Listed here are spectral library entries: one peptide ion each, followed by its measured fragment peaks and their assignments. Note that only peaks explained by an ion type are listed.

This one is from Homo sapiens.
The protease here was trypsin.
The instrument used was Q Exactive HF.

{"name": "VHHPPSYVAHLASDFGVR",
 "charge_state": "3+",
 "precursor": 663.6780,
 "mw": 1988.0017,
 "mz": [110.072,120.082,136.077,158.094,175.120,185.093,209.104,209.141,235.121,237.136,275.127,348.158,356.184,374.196,478.281,501.265,539.285,544.281,563.289,615.317,655.337,680.339,711.370,751.378,759.894,799.419,808.420,864.462,867.944,876.951,988.504,1001.522,1072.558,1171.635,1334.695,1421.723,1518.776],
 "intensity": [983,145,216,39,200,39,39,100,174,665,72,57,249,453,379,89,75,111,51,128,70,137,70,490,249,46,999,367,114,79,99,265,259,97,45,88,119],
 "assignment": ["H immonium","F immonium","Y immonium","y_1-NH3","y_1","int. PS","int. AH","a_2","int. HP","b_2","int. HH","int. PSY","b_3-H2O","b_3","y_4","y_9^2","y_15^3","int. PPSYV","b_10^2","int. PPSYVA","b_6","y_6","y_13^2","y_7","y_14^2","y_15-H2O^2","y_15^2","y_8","y_16-H2O^2","y_16^2","b_9","y_9","y_10","y_11","y_12","y_13","y_14"]}
Estimated confidence: very high